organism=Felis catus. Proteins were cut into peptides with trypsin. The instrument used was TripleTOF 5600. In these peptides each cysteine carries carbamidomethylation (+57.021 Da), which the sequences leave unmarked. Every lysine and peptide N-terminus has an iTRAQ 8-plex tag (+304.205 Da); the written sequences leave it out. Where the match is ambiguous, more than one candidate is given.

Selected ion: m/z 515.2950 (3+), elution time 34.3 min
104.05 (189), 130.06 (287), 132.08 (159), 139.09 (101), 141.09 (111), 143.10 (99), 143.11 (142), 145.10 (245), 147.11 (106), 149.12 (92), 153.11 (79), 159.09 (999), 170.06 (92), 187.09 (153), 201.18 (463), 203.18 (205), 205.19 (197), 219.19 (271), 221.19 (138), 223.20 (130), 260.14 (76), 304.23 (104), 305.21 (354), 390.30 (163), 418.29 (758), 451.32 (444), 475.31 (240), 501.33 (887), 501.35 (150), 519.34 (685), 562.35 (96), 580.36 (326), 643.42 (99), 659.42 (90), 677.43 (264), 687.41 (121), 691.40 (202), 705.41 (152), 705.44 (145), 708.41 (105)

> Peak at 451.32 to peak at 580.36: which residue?
The gap is 129.04, which matches glutamate (E), residue mass 129.04.

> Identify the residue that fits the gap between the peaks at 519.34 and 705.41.
Gap of 186.07 observed, consistent with residue mass 186.08 for tryptophan (W).

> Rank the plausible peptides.
LTWMQEK 99%

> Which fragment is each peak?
[(159.09, "immonium W"), (501.33, "b2-H2O"), (418.29, "b1"), (519.34, "b2"), (451.32, "y1"), (305.21, "whole tag"), (580.36, "y2"), (677.43, "a3"), (691.40, "y3-NH3"), (104.05, "immonium M"), (390.30, "a1"), (705.41, "b3"), (687.41, "b3-H2O"), (708.41, "y3"), (562.35, "y2-H2O")]

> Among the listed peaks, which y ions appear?
y1, y2 and y3.

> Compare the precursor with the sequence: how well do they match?
By calculation the m/z is 515.2969, which means an error of -3.7 ppm.